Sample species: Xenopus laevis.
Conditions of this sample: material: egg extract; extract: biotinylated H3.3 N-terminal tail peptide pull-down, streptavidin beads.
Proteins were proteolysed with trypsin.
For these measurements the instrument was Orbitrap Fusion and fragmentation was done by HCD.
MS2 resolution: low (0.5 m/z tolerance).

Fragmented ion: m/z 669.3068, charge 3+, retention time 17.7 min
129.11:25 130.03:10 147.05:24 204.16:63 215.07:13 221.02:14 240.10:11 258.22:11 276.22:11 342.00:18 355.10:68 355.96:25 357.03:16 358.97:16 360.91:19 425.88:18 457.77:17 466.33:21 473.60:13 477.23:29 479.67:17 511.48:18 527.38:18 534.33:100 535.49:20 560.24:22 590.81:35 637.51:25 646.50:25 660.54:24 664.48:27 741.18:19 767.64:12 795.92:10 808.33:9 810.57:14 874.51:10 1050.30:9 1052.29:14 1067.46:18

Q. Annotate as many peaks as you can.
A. 147.05 y1 +K, 204.16 y2 +G, 355.10 y3 +C[+47.9847], 527.38 y10++, 258.22 b3 +TGV, 477.23 b9++, 1067.46 b10 +N, 534.33 b10++, 590.81 b11++ +I, 129.11 y1-H2O, 808.33 y8-H2O, 240.10 b3-H2O, 646.50 b12-H2O++

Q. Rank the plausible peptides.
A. TGVHHYSGNNIELGTAC[+47.9847]GK
Reliability: probable
Could also be: none close

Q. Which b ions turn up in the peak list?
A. b3, b9, b10 and b11.